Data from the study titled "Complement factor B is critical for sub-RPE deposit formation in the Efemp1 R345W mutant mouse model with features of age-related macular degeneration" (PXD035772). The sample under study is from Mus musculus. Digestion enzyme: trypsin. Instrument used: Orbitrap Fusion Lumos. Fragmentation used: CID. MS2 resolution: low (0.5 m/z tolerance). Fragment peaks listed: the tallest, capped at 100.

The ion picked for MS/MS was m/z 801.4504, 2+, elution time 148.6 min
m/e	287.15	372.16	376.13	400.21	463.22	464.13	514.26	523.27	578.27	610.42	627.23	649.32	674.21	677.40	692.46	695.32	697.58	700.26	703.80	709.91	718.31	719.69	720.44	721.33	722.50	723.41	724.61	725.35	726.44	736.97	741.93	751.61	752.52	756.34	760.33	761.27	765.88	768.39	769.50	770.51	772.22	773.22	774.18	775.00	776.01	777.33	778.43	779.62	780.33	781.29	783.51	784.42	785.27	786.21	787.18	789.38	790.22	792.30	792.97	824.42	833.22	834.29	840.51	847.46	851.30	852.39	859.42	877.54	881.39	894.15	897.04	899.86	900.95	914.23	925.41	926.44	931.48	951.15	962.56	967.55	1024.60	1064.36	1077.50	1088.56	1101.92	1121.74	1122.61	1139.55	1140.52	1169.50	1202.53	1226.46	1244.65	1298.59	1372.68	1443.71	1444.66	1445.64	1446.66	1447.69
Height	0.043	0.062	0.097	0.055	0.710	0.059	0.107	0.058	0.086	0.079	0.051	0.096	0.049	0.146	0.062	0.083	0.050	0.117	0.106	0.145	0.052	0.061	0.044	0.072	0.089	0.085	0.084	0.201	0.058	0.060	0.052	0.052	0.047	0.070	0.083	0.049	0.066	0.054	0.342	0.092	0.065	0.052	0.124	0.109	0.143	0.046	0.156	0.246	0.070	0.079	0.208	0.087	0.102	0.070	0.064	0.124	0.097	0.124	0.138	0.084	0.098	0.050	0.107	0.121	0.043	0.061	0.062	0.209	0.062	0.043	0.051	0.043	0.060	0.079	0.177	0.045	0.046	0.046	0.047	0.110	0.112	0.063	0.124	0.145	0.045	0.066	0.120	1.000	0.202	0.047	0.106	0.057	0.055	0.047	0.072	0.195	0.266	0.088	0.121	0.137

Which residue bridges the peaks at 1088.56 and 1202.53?
Here the gap is 113.97, a match for asparagine (N) with its residue mass of 114.04.

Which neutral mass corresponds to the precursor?
Multiplying (m/z − 1.00728) by 2 gives a neutral mass of 1600.886 Da.

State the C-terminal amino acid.
Lysine [K].

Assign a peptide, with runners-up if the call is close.
#1 (tmt)-GLNYTVFDSK(tmt) (prob. 99%)

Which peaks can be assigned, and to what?
y1+ at 376.13, y2+ at 463.22, y3+ at 578.27, y4+ at 725.35, y5+ at 824.42, y6+ at 925.41, y7+ at 1088.56, y8+ at 1202.53, b1+ at 287.15, b2+ at 400.21, b3+ at 514.26, b4+ at 677.40, b5+ at 778.43, b6+ at 877.54, b7+ at 1024.60, b8+ at 1139.55, b9+ at 1226.46, y9-NH3+ at 1298.59, b5-H2O+ at 760.33, b6-H2O+ at 859.42, b8-NH3+ at 1122.61, a2+ at 372.16, a4+ at 649.32, prec-H2O++ at 792.30, y2+ isotope at 464.13, y4+ isotope at 726.44, b5-H2O+ isotope at 761.27, y6+ isotope at 926.44, b8+ isotope at 1140.52

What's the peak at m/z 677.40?
The signal at m/z 677.40 is annotated b4+: the first 4 residues (GLNY), charge 1+.

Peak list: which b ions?
b1, b2, b3, b4, b5, b6, b7, b8 and b9.